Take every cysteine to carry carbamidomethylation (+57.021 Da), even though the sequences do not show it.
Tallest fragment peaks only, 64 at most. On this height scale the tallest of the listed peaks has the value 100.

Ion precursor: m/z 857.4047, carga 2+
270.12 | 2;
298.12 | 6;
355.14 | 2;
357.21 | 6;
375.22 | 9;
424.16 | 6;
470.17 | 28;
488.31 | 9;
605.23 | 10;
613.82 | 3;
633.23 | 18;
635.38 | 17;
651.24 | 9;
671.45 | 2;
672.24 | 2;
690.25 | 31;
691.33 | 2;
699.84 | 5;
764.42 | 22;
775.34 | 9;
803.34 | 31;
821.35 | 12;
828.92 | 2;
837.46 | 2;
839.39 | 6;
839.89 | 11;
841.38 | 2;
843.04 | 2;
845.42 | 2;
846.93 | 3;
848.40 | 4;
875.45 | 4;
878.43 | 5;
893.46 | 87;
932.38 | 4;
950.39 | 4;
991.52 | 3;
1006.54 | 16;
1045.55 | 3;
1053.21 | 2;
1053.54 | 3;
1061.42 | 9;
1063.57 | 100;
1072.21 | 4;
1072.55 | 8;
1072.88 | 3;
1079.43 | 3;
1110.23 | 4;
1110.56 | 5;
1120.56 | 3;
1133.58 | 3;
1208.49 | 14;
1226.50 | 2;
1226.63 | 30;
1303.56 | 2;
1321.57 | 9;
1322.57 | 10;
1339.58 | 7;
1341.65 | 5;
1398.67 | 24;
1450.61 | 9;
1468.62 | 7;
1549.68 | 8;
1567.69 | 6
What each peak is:
- 1063.57: y9
- 893.46: y7
- 690.25: b6-H2O
- 803.34: b7-H2O
- 1226.63: y10
- 470.17: b4-H2O
- 1398.67: y12
- 764.42: y6
- 633.23: b5-H2O
- 635.38: y5
- 1006.54: y8
- 1208.49: b10-H2O
- 821.35: b7
- 1322.57: b11-H2O+i
- 1061.42: b9-H2O
- 375.22: y3
- 651.24: b5
- 1321.57: b11-H2O
- 1450.61: b12-H2O
- 488.31: y4
- 1549.68: b13-H2O
- 1339.58: b11
- 1468.62: b12
- 357.21: y3-H2O
- 1567.69: b13
- 298.12: b2-H2O
- 699.84: y12²⁺
- 1341.65: y11
- 932.38: b8-H2O
- 875.45: y7-H2O
- 848.40: p-H2O²⁺
- 950.39: b8
- 613.82: y10²⁺
- 1079.43: b9
- 1045.55: y9-H2O
- 1226.50: b10
- 355.14: b3-H2O
- 691.33: y12-NH3²⁺
Proposed sequence: EWGDYGIEEFLEVK, probability 99%
Formula: C80H112N16O26
Monoisotopic mass: 1712.7934 Da
Precursor mass error: +0.9 ppm
Explained intensity: 84%
Bond coverage: 12 of 13
Source protein: Putative aldehyde dehydrogenase (SAV2122, Q99SD6)
Residues: 455-468

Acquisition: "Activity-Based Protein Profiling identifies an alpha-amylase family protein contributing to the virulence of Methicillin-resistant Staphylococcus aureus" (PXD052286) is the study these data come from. Material from Staphylococcus aureus was analysed. Recorded for this sample: strain: USA300 JE2; material: cells; medium: tryptic soy agar with 100 mM MgCl2; time: 24 h growth; extract: streptavidin enrichment of probe-labelled proteins. Cleavage enzyme: trypsin. Fragmentation: CID; instrument: LTQ Orbitrap.